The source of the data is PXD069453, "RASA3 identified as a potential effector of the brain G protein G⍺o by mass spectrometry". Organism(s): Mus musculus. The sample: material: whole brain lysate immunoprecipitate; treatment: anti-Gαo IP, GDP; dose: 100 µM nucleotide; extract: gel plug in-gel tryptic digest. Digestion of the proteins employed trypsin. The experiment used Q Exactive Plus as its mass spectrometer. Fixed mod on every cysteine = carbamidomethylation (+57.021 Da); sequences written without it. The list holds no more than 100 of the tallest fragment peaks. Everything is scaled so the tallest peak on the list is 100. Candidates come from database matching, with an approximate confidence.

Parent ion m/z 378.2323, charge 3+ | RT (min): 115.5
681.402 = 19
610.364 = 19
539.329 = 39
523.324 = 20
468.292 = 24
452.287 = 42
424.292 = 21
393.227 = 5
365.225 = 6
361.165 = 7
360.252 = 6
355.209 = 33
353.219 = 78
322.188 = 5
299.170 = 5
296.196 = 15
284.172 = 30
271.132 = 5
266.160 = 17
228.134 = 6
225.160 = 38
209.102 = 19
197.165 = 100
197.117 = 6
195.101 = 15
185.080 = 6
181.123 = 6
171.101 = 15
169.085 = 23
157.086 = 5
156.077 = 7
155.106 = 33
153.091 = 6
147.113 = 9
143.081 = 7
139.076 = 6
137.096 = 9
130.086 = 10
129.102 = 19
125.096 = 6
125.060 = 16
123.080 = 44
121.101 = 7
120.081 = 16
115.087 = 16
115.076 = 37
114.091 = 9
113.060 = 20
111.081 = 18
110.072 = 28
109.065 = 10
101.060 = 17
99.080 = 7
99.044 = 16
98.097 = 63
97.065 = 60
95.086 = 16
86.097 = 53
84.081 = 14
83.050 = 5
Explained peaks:
m/z 147.113: y1 +K
m/z 284.172: y2 +H
m/z 355.209: y3 +A
m/z 468.292: y4 +L
m/z 539.329: y5 +A
m/z 610.364: y6 +A
m/z 681.402: y7 +A
m/z 225.160: b2 +(+26)-VV
m/z 296.196: b3 +A
m/z 353.219: b4 +G
m/z 452.287: b5 +V
m/z 523.324: b6 +A
m/z 129.102: y1-H2O
m/z 130.086: y1-NH3
m/z 266.160: y2-H2O
m/z 98.097: a1
m/z 197.165: a2
m/z 424.292: a5
m/z 115.087: int AA-CO
m/z 143.081: int AA
m/z 209.102: int AH
m/z 228.134: int VAG
m/z 299.170: int AGVA
m/z 322.188: int LAH
m/z 84.081: imm(K-NH3)
m/z 86.097: imm(L/I)
m/z 110.072: imm(H)
Proposed peptide: (+26)-VVAGVAAALAHK - 0.90
Modifications: an acetaldehyde adduct on the N-terminus
Share of listed intensity explained: 61%
Backbone bonds with an ion: 10 of 11
Measured neutral mass: 1131.675 Da
Order not fixed by the main ion series: V1-V2